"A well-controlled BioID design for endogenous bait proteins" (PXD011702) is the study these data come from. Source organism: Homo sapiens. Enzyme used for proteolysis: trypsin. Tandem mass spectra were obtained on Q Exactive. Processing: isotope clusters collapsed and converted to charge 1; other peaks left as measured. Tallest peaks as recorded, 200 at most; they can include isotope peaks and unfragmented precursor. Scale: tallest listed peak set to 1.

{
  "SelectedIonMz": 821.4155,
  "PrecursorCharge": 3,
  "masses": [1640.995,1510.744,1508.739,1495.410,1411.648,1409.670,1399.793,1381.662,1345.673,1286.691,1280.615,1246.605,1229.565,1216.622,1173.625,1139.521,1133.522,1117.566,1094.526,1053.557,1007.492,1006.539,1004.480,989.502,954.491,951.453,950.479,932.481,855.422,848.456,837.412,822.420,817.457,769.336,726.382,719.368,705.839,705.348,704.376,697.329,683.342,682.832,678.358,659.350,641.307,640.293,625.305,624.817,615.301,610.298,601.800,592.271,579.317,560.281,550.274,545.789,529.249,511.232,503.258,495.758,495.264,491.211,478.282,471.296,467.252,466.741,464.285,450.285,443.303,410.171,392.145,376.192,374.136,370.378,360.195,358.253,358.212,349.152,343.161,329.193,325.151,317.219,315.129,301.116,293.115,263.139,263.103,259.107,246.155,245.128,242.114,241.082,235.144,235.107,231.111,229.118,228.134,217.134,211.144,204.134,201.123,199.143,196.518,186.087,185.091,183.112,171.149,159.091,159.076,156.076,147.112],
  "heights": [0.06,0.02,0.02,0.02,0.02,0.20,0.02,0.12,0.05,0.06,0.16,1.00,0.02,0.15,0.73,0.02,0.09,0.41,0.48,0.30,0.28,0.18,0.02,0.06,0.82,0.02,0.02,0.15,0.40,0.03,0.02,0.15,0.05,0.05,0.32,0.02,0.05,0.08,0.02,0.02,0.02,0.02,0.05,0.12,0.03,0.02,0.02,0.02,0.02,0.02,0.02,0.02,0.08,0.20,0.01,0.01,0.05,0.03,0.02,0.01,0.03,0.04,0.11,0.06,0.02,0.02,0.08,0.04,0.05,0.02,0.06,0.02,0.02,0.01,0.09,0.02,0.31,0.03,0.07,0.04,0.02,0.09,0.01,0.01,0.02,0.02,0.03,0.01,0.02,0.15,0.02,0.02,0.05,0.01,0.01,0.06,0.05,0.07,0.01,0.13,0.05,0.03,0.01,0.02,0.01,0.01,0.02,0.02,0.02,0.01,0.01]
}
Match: INLHPELDGQEYVVEFDFLGK
Estimated probability: 99%
Explained intensity: 54%
Bonds covered: 17 of 20
Protein match: DNA topoisomerase 1 (TOP1, P11387)
Residues: 512-532
Neutral mass: 2461.225 Da
Peptide ends: one end was not made by the enzyme
Annotated peaks: y1 +K at 147.112; y2 +G at 204.134; y3 +L at 317.219; y4 +F at 464.285; y5 +D at 579.317; y6 +F at 726.382; y7 +E at 855.422; y8 +V at 954.491; y9 +V at 1053.557; y10 +Y at 1216.622; y11 +E at 1345.673; b2 +IN at 228.134; b4 +LH at 478.282; b6 +PE at 704.376; b7 +L at 817.457; b8 +D at 932.481; b8(2+) at 466.741; b9 +G at 989.502; b9(2+) at 495.264; b10 +Q at 1117.566; b11 +E at 1246.605; b12 +Y at 1409.670; b12(2+) at 705.348; b13 +V at 1508.739; y7-H2O at 837.412; b10-H2O(2+) at 550.274; b11-NH3 at 1229.565; b11-NH3(2+) at 615.301; a4 at 450.285; int. VV-CO at 171.149; int. GQ at 186.087; int. VV at 199.143; int. LD-CO at 201.123; int. LD at 229.118; int. FD-CO at 235.107; int. YV-CO at 235.144; int. FD at 263.103; int. YV at 263.139; int. EY at 293.115; int. DGQ at 301.116; int. GQE at 315.129; int. EFD-H2O at 374.136; int. EFD at 392.145; int. FDF at 410.171; int. VEFD at 491.211; int. PELDGQ at 640.293